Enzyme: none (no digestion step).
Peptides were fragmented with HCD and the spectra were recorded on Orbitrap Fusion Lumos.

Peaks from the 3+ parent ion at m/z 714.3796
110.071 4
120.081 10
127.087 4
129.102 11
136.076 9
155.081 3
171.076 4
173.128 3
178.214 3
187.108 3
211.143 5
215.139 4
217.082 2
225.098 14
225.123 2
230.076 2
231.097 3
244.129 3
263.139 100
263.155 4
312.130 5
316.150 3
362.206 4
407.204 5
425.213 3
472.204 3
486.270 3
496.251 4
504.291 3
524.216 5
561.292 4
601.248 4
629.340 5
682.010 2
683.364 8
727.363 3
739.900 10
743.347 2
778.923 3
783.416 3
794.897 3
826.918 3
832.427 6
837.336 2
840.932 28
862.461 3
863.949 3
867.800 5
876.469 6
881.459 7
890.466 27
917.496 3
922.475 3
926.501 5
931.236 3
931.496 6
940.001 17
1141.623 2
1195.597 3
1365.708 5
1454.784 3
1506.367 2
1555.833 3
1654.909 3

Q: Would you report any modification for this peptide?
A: None.

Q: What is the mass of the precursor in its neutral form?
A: 2140.117 Da = 3 × (m/z − 1.00728).

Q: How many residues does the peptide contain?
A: 20 residues in total.

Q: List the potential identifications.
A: SHSLAKKAQDEGLLSDVVPF 99%

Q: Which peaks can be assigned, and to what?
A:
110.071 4 H immonium
120.081 10 F immonium
127.087 4 ?
129.102 11 ?
136.076 9 ?
155.081 3 ?
171.076 4 ?
173.128 3 ?
178.214 3 ?
187.108 3 ?
211.143 5 ?
215.139 4 ?
217.082 2 ?
225.098 14 b2+
225.123 2 ?
230.076 2 ?
231.097 3 ?
244.129 3 ?
263.139 100 y2+
263.155 4 ?
312.130 5 b3+
316.150 3 int LSD
362.206 4 y3+
407.204 5 b4-H2O+
425.213 3 b4+
472.204 3 ?
486.270 3 ?
496.251 4 b5+
504.291 3 ?
524.216 5 ?
561.292 4 ?
601.248 4 ?
629.340 5 ?
682.010 2 ?
683.364 8 b13++
727.363 3 ?
739.900 10 b14++
743.347 2 ?
778.923 3 ?
783.416 3 b15++
794.897 3 ?
826.918 3 ?
832.427 6 ?
837.336 2 ?
840.932 28 b16++
862.461 3 ?
863.949 3 ?
867.800 5 ?
876.469 6 ?
881.459 7 b17-H2O++
890.466 27 b17++
917.496 3 ?
922.475 3 ?
926.501 5 ?
931.236 3 ?
931.496 6 ?
940.001 17 b18++
1141.623 2 ?
1195.597 3 b11+
1365.708 5 b13+
1454.784 3 ?
1506.367 2 ?
1555.833 3 ?
1654.909 3 ?